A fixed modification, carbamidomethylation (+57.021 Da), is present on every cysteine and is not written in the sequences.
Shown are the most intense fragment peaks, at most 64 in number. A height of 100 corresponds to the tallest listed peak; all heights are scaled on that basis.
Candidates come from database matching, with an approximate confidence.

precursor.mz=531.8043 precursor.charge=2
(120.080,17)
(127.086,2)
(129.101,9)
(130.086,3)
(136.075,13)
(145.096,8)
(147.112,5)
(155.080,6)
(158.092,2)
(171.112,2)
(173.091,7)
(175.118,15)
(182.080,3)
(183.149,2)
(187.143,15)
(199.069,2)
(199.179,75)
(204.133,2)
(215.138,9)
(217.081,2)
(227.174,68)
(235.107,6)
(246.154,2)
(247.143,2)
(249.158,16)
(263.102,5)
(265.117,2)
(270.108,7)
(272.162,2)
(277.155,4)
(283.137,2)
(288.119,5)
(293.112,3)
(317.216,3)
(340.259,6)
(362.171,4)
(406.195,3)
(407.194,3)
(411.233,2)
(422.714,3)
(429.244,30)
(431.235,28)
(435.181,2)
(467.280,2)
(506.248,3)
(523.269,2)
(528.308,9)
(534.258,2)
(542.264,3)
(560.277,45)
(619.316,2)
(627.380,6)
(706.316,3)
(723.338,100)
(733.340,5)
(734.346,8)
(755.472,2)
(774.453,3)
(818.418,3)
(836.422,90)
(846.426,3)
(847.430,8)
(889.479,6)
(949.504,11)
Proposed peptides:
1. LLIYEGQAR, 90%
Modifications: none
Formula: C48H79N13O14
Explained intensity: 69%
Bonds covered: 7 of 8
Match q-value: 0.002
From protein: RRM domain-containing protein (rbm-25, H2L2D0)
Protein's organism: Caenorhabditis elegans
Measured neutral mass: 1061.594 Da
Residues whose order the peaks leave open: G6-Q7
Assignments: 136.075 Imm-Y, 158.092 y1-NH3, 175.118 y1, 199.179 a2, 227.174 b2, 246.154 y2, 249.158 internal IY-CO, 265.117 internal YE-CO, 277.155 internal IY, 293.112 internal YE, 340.259 b3, 362.171 y6++, 406.195 internal IYE, 431.235 y4, 542.264 y5-H2O, 560.277 y5, 706.316 y6-NH3, 723.338 y6, 818.418 y7-H2O, 836.422 y7, 949.504 y8

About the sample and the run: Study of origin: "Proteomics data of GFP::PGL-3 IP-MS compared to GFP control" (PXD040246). Material from Caenorhabditis elegans was analysed. Conditions of this sample: material: embryos; treatment: heat stress (26 °C); extract: GFP-Trap immunoprecipitation. Proteolysis was carried out with trypsin. Spectra were acquired by HCD fragmentation; the instrument was Orbitrap Exploris 480.